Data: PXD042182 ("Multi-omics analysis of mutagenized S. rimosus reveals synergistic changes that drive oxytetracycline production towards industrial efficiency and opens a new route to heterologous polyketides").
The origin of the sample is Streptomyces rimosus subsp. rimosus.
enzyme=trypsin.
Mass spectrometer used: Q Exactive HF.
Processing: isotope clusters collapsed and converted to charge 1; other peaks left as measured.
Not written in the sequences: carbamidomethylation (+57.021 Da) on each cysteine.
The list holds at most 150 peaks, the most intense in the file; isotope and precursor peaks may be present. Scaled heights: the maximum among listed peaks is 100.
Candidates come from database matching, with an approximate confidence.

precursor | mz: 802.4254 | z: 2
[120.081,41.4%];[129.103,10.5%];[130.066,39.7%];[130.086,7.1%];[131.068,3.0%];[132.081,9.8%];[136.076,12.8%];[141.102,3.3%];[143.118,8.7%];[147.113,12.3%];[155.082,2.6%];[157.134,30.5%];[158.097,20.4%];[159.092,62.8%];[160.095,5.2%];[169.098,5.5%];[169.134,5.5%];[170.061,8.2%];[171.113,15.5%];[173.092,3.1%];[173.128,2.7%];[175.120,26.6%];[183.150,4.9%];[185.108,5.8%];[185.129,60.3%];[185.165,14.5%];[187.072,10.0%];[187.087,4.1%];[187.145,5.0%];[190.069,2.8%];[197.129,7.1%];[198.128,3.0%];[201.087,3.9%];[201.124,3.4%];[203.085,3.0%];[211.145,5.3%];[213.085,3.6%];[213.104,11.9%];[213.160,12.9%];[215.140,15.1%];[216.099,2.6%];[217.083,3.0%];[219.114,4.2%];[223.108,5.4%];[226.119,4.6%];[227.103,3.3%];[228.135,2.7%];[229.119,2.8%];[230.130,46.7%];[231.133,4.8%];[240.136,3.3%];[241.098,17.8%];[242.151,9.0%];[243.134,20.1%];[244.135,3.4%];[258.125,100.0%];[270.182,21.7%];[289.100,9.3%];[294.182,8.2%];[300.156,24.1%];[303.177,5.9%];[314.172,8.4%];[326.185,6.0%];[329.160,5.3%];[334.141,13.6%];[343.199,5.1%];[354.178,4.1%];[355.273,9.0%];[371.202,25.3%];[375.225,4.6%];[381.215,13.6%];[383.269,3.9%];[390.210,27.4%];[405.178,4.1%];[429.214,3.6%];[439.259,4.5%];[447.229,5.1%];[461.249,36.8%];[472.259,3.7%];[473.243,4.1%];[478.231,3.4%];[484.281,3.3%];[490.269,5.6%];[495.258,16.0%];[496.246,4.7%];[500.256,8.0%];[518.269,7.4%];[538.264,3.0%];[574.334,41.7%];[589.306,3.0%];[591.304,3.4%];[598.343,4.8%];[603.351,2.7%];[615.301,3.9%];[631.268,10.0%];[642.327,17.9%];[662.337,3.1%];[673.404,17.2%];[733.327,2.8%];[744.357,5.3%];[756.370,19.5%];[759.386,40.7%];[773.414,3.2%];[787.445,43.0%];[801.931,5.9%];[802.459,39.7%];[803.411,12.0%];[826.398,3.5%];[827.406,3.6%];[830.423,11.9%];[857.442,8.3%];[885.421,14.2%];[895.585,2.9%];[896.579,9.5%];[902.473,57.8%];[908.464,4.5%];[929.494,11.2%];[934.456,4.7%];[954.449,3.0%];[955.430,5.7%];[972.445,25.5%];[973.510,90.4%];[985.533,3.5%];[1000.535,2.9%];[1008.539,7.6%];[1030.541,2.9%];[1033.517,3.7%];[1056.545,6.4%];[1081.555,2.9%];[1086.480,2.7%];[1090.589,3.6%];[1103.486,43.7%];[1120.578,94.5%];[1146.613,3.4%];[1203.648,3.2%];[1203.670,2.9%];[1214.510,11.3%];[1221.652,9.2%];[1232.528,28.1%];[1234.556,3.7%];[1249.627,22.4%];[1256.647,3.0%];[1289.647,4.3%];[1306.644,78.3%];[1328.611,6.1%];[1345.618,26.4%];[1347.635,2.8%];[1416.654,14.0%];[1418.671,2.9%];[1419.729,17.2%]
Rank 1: LALGEFADNVLASQR
Estimated confidence: confident
Formula: C70H114N20O23; Calculated monoisotopic mass: 1602.8366 Da; Precursor error: -0.2 ppm; Explained intensity: 37%; Backbone bonds with an ion: 13 of 14; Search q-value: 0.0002; From protein: Epimerase family protein (SRIMR7_30045, A0ABY3Z7W8); Protein's organism: Streptomyces rimosus; Order not shown by the fragments: L1-A2
Ion assignments: 1120.58 y10, 973.51 y9, 1306.64 y12, 185.13 b2, 902.47 y8, 787.45 y7, 574.33 y5, 120.08 imm F, 461.25 y4, 157.13 a2, 390.21 y3, 175.12 y1, 300.16 int LGE, 1249.63 y11, 1419.73 y13, 673.40 y6, 334.14 int GEF, 242.15 int ALG, 303.18 y2, 447.23 int LGEF, 405.18 int GEFA, 484.28 b5